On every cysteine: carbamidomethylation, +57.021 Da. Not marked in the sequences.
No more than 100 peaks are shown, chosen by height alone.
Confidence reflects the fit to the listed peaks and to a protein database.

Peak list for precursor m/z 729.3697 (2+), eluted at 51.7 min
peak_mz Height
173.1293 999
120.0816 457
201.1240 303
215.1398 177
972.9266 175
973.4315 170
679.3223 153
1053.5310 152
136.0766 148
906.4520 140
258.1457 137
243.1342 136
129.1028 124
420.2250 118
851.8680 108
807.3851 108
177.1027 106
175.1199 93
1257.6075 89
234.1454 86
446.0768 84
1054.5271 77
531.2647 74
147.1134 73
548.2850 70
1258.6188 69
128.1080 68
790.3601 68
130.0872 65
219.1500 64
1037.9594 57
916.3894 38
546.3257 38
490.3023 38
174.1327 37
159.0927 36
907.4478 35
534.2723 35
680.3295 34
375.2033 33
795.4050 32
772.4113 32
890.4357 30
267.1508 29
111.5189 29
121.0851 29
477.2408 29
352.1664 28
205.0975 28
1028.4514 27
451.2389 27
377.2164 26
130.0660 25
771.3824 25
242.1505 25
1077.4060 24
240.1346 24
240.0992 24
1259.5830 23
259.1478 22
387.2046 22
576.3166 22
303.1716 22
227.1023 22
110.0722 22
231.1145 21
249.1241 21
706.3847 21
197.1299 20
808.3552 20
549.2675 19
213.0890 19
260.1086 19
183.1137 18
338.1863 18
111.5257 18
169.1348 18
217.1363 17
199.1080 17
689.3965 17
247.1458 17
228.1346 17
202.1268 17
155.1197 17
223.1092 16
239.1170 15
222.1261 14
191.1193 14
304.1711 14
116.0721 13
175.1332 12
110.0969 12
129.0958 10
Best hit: TVGFFVQMQWSK
How sure: 0.99
Modifications: none
Formula: C69H100N16O17S
Error: +5.2 ppm
Protein's organism: Homo sapiens
Observed mass: 1456.725 Da
Order not shown by the fragments: T1-V2
Interpreted peaks: 147.11 = y1, 234.15 = y2, 420.23 = y3, 548.29 = y4, 679.32 = y5, 807.39 = y6, 906.45 = y7, 1053.53 = y8, 1257.61 = y10, 201.12 = b2, 258.15 = b3, 129.10 = y1-H2O, 130.09 = y1-NH3, 790.36 = y6-NH3, 183.11 = b2-H2O, 240.13 = b3-H2O, 387.20 = b4-H2O, 534.27 = b5-H2O, 173.13 = a2, 177.10 = int(GF-CO), 205.10 = int(GF), 219.15 = int(FV-CO), 228.13 = int(VQ), 247.15 = int(FV), 260.11 = int(QM), 352.17 = int(GFF), 375.20 = int(FVQ), 451.24 = int(VGFF), 120.08 = imm(F), 159.09 = imm(W), 121.09 = imm(F) 13C, 174.13 = a2 13C, 202.13 = b2 13C, 259.15 = b3 13C, 680.33 = y5 13C, 907.45 = y7 13C, 1054.53 = y8 13C, 1258.62 = y10 13C

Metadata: Species sampled: Homo sapiens. Tandem mass spectra were obtained by HCD.